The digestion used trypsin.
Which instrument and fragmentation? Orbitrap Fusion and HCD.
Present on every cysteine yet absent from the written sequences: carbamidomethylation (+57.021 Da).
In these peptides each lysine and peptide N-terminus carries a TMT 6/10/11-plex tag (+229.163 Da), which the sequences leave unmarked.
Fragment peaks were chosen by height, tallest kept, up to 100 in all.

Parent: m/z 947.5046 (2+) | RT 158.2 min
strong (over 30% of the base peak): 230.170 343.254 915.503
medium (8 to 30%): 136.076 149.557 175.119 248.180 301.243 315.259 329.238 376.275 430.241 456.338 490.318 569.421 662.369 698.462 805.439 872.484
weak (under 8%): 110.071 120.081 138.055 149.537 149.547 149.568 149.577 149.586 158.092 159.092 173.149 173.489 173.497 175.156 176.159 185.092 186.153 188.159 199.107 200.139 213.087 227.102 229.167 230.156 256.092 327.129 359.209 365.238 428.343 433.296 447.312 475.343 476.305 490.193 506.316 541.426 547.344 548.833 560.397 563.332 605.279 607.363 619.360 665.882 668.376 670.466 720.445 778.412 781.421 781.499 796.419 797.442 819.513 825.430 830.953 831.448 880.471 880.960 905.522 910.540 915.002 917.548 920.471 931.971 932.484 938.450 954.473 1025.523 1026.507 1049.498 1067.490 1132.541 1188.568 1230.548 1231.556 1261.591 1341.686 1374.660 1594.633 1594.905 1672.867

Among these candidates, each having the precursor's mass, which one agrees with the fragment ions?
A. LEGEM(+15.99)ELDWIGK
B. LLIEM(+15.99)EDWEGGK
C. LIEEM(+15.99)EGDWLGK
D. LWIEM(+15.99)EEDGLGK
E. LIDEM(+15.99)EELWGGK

Best fit: B

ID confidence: very strong, 99%
Ion assignments: W immonium 159.092, tag ion 230.170, a1 315.259, b1 343.254, y1 376.275, a2 428.343, y2 433.296, b2 456.338, y3 490.318, a3 541.426, b3 569.421, y4 619.360, a4 670.466, b4 698.462, b5-CH4SO 781.499, y5 805.439, b6-CH4SO 910.540, precursor-CH4SO++ 915.503, y6 920.471, y8-CH4SO 1132.541, y9-CH4SO 1261.591